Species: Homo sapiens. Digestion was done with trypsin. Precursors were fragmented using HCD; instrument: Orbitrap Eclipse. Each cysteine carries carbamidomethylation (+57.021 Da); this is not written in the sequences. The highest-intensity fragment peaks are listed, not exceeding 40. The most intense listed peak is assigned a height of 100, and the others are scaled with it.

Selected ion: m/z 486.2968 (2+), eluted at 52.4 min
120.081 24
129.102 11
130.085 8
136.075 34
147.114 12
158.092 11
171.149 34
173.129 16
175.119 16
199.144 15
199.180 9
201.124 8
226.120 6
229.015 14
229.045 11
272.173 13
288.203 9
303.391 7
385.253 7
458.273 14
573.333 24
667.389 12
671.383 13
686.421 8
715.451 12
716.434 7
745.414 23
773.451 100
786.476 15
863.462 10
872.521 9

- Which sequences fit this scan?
  VVSLSTPIR
Confidence: 99%
Alternatives: n/a

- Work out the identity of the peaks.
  {"y_1-17": 158.092, "a_2": 171.149, "int. SL-28": 173.129, "y_1": 175.119, "b_2": 199.144, "int. SL": 201.124, "y_2": 288.203, "y_3": 385.253, "y_5": 573.333, "y_6": 686.421, "y_7": 773.451, "y_8": 872.521}

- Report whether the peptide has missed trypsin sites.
  The peptide contains none.

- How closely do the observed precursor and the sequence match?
  Theoretical m/z 486.2978; mass error -2.1 ppm.